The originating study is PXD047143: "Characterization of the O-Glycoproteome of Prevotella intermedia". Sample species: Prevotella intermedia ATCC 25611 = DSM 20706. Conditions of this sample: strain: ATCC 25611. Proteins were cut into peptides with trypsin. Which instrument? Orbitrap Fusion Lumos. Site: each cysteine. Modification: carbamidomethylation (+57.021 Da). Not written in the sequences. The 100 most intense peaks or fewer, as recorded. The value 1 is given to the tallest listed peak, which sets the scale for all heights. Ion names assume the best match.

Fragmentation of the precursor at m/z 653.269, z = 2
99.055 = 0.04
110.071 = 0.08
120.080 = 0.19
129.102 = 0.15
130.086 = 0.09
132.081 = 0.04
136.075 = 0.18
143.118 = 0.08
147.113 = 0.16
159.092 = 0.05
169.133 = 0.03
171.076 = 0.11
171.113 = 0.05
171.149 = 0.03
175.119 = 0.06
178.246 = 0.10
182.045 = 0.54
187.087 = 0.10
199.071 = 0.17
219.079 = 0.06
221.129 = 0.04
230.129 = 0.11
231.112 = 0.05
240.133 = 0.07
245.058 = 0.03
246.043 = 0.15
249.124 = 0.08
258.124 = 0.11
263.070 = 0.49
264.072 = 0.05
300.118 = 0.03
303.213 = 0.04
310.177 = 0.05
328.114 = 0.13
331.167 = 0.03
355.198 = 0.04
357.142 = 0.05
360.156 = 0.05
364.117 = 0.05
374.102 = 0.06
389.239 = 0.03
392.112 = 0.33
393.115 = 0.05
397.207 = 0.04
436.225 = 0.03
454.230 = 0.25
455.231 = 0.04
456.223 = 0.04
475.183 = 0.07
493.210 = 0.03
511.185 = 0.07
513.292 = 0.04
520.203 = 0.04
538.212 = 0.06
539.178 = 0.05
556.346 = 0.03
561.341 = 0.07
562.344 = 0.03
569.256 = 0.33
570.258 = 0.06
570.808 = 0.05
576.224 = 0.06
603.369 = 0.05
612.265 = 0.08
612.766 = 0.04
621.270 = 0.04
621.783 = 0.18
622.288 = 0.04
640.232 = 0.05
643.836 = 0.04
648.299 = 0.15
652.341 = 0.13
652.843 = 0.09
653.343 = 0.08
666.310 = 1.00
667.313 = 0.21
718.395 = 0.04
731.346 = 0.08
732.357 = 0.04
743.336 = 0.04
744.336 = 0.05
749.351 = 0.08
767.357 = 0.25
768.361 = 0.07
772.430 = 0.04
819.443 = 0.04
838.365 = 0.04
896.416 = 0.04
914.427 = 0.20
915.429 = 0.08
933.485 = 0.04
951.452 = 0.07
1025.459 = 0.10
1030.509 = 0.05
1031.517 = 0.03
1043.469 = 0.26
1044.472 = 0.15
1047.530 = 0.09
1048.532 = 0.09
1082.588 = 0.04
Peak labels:
- y1 +K, 147.113
- y2 +Y, 310.177
- y3 +S, 397.207
- y4 +G, 454.230
- y5 +D, 569.256
- y6 +P, 666.310
- y7 +T, 767.357
- y8 +F, 914.427
- y9 +E, 1043.469
- b2 +DM[Oxidation], 263.070
- b3 +E, 392.112
- b4 +F, 539.178
- b5 +T, 640.232
- y1-H2O, 129.102
- y1-NH3, 130.086
- y6-H2O, 648.299
- y7-H2O, 749.351
- y8-H2O, 896.416
- y9-H2O, 1025.459
- b2-CH4SO, 199.071
- b2-H2O, 245.058
- b3-CH4SO, 328.114
- b3-H2O, 374.102
- b4-CH4SO, 475.183
- a3, 364.117
- a4, 511.185
- parent-CH4SO^2, 621.270
- internal FT-CO, 221.129
- internal FT-H2O, 231.112
- internal FT, 249.124
- internal PDGS, 357.142
- internal PDGSY, 520.203
- immonium F, 120.080
- immonium Y, 136.075
- b2 isotope, 264.072
- b3 isotope, 393.115
- y4 isotope, 455.231
- y5 isotope, 570.258
- y6 isotope, 667.313
- y7 isotope, 768.361
- y8 isotope, 915.429
- y9 isotope, 1044.472
Candidate peptides:
* DM[Oxidation]EFTPDGSYK [99%]
Modified residues: oxidation on M2 | Elemental formula: C56H80N12O22S | Share of listed intensity explained: 60% | Backbone bonds with an ion: 9 of 10 | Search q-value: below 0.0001 | From protein: Nuclease (nucA, A0A140JTF2) | Location: 57-67 | Organism: Prevotella intermedia | Observed mass: 1304.523 Da | Residues whose order the peaks leave open: D1-M2
Probably mixed in: AWNNTDLTELK, 2+, precursor 652.83. Ions: b2 258.124, y3 389.239, y5 603.369, y6 718.395, y7 819.443, y8 933.485, y9 1047.530